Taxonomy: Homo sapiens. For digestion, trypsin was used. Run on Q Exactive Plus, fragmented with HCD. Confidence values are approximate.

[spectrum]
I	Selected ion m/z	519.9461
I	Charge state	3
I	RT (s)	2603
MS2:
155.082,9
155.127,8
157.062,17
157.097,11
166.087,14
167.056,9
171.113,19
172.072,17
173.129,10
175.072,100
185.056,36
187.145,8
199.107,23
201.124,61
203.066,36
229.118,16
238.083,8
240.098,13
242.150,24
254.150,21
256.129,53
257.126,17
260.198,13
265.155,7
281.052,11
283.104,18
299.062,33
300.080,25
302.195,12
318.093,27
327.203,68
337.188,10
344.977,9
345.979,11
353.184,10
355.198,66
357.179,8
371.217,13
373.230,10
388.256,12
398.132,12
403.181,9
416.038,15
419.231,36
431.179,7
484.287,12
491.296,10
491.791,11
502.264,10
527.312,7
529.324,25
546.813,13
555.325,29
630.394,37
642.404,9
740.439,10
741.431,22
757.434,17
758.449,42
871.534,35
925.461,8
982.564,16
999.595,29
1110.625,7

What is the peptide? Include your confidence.
DSDIQQLQK[+114.0429]QLK - 0.99

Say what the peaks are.
260.198 [y2]; 388.256 [y3]; 630.394 [y4]; 758.449 [y5]; 871.534 [y6]; 999.595 [y7]; 203.066 [b2]; 318.093 [b3]; 431.179 [b4]; 741.431 [y5-NH3]; 371.217 [y5-NH3++]; 982.564 [y7-NH3]; 491.791 [y7-NH3++]; 1110.625 [y8-NH3]; 185.056 [b2-H2O]; 300.080 [b3-H2O]; 175.072 [a2]; 403.181 [a4]; 357.179 [internal-DIQ]; 484.287 [internal-LQK[+114.0429]]

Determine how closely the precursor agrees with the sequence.
The error is +0.4 ppm relative to the theoretical m/z of 519.9459.